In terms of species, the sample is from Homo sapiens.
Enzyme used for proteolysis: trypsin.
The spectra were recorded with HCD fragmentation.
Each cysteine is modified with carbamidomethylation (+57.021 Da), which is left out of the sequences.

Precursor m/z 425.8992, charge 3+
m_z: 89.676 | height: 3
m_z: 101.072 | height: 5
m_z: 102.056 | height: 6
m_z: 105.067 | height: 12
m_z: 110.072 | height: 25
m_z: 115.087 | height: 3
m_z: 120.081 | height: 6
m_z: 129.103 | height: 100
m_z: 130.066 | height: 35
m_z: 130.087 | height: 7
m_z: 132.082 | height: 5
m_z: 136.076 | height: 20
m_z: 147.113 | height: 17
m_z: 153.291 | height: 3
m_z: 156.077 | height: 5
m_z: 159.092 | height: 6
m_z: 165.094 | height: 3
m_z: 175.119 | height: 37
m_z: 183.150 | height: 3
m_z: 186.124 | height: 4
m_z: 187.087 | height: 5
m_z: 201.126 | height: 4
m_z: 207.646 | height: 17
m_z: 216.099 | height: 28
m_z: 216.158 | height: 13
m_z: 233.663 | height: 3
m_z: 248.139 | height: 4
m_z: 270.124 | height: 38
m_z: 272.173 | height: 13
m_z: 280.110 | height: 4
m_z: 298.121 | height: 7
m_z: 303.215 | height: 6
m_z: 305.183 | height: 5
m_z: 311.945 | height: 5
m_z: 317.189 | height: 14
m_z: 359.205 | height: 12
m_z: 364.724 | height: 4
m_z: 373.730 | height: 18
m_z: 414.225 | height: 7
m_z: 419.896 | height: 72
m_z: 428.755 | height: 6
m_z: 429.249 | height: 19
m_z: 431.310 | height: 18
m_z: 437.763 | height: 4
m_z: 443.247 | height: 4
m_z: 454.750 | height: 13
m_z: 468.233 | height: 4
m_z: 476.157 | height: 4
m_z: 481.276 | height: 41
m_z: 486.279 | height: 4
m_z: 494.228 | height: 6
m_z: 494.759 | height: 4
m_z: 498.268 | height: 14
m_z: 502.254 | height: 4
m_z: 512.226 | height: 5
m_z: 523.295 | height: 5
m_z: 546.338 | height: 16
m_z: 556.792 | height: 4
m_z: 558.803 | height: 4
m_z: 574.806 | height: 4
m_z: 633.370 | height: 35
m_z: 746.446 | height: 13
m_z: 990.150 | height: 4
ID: QWSQLSDKKR - 99%
Formula: C55H90N18O17; Cleavages seen: 8 of 9; Protein: Nucleolar transcription factor 1 (UBTF, P17480); Neutral mass: 1274.676 Da
Peaks accounted for: y1 = 175.119, y2 = 303.215, y3 = 431.310, y3²⁺ = 216.158, y4 = 546.338, y5 = 633.370, y5²⁺ = 317.189, y6²⁺ = 373.730, y7²⁺ = 437.763, y8²⁺ = 481.276, y3-NH3²⁺ = 207.646, y6-H2O²⁺ = 364.724, y7-H2O²⁺ = 428.755, y7-NH3²⁺ = 429.249, b2-NH3 = 298.121, b4-H2O = 512.226, a1 = 101.072, parent-H2O³⁺ = 419.896, int(LS) = 201.126, int(SQ) = 216.099, immonium W = 159.092